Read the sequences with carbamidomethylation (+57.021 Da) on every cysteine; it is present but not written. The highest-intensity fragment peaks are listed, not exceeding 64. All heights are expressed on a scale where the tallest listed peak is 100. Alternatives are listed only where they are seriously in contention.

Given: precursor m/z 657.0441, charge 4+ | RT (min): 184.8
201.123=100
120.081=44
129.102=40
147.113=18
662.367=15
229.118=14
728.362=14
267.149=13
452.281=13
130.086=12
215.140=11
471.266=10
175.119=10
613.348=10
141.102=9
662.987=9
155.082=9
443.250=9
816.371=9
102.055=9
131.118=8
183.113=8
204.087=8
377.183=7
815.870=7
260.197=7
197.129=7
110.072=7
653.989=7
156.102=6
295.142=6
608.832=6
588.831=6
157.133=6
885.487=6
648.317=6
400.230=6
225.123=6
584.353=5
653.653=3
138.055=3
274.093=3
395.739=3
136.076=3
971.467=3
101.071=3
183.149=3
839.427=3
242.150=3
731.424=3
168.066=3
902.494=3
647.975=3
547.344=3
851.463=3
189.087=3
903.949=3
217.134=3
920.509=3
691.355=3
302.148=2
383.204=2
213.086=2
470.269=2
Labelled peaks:
a2	201.123
y1-18	129.102
y1	147.113
y6	662.367
b2	229.118
y8^2	452.281
y1-17	130.086
Imm-E	102.055
y2	260.197
y11^2	588.831
y7^2	395.739
y15^2	839.427
y5	547.344
y16^2	903.949
Best candidate: DIEIS(ph)T(ph)EEEKDTGDLKDSSLLK
Assignment confidence: 85%
Modifications: phosphorylation on S5 and phosphorylation on T6 | Molecular formula: C103H175N25O50P2 | Theoretical neutral mass: 2624.1395 Da | Backbone bonds with an ion: 10 of 21 | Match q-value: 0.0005 | Protein match: La-related protein 7 (LARP7, Q4G0J3) | Species: Homo sapiens | Measured neutral mass: 2624.147 Da

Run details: Derived from Homo sapiens. Sample conditions: health: multiple myeloma; strain: AMO-1; extract: phosphopeptide enrichment (Fe3+-IMAC). Proteins were digested with trypsin. Precursors were fragmented using HCD; instrument: Q Exactive Plus.